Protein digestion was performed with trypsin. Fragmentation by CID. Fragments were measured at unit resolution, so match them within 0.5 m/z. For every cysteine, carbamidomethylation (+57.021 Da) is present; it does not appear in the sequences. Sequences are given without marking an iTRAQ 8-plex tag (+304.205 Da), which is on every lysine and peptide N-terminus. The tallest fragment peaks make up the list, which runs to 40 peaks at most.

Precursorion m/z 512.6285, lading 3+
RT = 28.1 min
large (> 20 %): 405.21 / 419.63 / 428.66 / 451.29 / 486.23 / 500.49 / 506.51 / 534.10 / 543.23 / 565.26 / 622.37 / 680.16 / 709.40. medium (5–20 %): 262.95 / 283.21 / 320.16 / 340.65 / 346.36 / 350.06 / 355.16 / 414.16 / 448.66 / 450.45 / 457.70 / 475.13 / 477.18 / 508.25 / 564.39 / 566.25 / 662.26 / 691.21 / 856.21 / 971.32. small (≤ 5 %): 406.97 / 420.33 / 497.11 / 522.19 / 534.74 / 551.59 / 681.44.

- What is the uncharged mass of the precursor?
  Evaluating 3 × (m/z − 1.00728) gives 1534.864 Da.

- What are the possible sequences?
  {"GLFSFDGGK": "confident, 99%"}

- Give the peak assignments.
  451.29 y1, 508.25 y2, 565.26 y3, 283.21 y3++, 680.16 y4, 340.65 y4++, 414.16 y5++, 457.70 y6++, 475.13 b2, 622.37 b3, 709.40 b4, 355.16 b4++, 856.21 b5, 428.66 b5++, 971.32 b6, 486.23 b6++, 543.23 b8++, 662.26 y4-H2O, 448.66 y6-H2O++, 522.19 y7-H2O++, 346.36 b4-H2O++, 419.63 b5-H2O++, 477.18 b6-H2O++, 534.10 b8-H2O++, 506.51 prec-H2O+++, 566.25 y3 13C

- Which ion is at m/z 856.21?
  mz=856.21; ion=b5; description=the first 5 residues (GLFSF), charge 1+

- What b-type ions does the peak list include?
  b2, b3, b4, b5, b6 and b8.

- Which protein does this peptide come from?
  Cytochrome c oxidase assembly factor 6 (COA6, Q3E846), residues 2 to 10.

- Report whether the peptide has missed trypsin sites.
  No missed cleavages.